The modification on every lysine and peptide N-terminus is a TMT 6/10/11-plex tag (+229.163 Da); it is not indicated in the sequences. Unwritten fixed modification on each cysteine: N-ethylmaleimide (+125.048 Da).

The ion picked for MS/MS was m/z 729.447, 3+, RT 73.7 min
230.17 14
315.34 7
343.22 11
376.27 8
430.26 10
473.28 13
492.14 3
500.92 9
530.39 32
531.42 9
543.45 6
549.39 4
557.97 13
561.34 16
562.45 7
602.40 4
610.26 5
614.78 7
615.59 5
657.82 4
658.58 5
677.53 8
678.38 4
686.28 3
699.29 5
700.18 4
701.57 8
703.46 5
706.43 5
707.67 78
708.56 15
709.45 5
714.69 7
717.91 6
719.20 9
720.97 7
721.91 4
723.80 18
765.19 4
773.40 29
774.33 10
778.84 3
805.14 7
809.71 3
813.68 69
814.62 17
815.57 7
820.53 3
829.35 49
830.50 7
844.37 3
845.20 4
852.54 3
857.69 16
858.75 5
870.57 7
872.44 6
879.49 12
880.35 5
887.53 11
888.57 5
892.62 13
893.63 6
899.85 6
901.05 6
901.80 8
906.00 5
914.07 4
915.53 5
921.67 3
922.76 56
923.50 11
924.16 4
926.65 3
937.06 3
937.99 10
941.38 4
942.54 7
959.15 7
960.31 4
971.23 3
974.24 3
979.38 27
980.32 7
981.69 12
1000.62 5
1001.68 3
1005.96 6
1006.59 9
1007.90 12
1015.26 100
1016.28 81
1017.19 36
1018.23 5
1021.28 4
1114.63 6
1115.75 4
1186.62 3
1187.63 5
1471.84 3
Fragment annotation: 707.67 = y9++, 813.68 = y11++, 922.76 = y13++, 829.35 = b11++, 530.39 = y3, 773.40 = b5, 723.80 = p-H2O+++, 561.34 = b3, 857.69 = b12++, 557.97 = y6++, 473.28 = y2, 879.49 = y12++, 887.53 = y4, 343.22 = b1, 774.33 = b5 isotope, 430.26 = b2, 531.42 = y3 isotope, 500.92 = y5++, 376.27 = y1, 562.45 = b3 isotope, 872.44 = b6, 1114.63 = y6, 906.00 = b13++, 888.57 = y4 isotope, 1000.62 = y5, 1115.75 = y6 isotope, 1001.68 = y5 isotope, 1186.62 = b9
Hits:
#1 ISMPDVSLNLKGPK: very strong
Monoisotopic mass: 2185.3113 Da | Share of listed intensity explained: 44% | Bonds covered: 11 of 13 | Protein: AHNAK nucleoprotein (Ahnak, E9Q616) | Protein positions: 1572-1585 | Protein's organism: Mus musculus

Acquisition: Species: Mus musculus. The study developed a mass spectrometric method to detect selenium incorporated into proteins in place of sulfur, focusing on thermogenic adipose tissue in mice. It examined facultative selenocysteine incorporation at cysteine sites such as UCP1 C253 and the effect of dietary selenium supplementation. Proteins were subjected to digestion with trypsin. Fragmentation by CID; spectra measured on LTQ Orbitrap Velos. Fragments were measured at unit resolution, so match them within 0.5 m/z.